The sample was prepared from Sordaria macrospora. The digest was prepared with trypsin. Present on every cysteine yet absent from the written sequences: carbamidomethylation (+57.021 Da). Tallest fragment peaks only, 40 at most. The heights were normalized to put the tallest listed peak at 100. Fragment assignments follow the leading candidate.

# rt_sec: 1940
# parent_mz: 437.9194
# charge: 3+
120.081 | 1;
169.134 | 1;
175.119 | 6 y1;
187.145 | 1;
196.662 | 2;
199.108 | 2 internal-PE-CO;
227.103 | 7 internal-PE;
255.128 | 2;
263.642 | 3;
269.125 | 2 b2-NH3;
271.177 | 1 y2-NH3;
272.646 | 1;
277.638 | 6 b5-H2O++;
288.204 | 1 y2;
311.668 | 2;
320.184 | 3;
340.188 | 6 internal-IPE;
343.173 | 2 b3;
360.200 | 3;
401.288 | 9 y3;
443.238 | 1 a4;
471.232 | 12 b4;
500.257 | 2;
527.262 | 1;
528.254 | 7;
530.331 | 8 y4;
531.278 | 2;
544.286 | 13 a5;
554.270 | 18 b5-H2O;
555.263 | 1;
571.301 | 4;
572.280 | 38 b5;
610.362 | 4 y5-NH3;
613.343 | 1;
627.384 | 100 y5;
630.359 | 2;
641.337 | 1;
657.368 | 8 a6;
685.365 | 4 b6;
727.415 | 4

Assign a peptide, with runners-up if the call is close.
1. REGQTIPEIIR (almost certain, 99%)

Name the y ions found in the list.
y1, y2, y3, y4 and y5.